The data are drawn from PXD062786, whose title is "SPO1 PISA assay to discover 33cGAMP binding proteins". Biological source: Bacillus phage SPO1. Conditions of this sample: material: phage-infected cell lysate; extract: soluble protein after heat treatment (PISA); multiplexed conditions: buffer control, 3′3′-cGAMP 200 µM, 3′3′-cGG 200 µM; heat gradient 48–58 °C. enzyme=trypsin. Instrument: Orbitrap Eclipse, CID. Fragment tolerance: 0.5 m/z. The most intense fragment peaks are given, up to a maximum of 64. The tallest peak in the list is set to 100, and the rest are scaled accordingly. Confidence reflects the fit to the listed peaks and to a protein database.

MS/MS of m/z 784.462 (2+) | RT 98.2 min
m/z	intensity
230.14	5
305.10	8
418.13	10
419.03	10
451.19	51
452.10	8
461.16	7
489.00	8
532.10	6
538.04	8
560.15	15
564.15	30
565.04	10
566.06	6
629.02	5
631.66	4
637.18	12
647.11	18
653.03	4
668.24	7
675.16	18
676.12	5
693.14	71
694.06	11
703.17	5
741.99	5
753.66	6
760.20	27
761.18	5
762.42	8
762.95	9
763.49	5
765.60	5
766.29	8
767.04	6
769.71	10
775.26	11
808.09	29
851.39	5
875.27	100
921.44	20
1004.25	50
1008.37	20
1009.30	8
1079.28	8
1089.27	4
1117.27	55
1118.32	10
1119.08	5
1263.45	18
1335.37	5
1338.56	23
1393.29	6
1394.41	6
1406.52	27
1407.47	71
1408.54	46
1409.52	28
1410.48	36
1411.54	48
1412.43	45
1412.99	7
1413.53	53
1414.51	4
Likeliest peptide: [TMTpro]-PSASIDEIK[TMTpro]
Reliability: 99%
Alternative assignments: none found
Chemical formula: C57[13C]14H120N12[15N]4O22
Calculated monoisotopic mass: 1566.9114 Da
Backbone bonds with an ion: 7 of 8
Fragment assignments:
mz,ion
875.27,b6
693.14,y3
1117.27,b8
451.19,y1
1004.25,b7
564.15,y2
760.20,b5
1008.37,y6
921.44,y5
675.16,y3-18
647.11,b4
560.15,b3
694.06,y3+i
775.26,precursor-18^2
565.04,y2+i
1118.32,b8+i
489.00,b2
1079.28,y7
452.10,y1+i
1009.30,y6+i
532.10,a3
629.02,b4-18
761.18,b5+i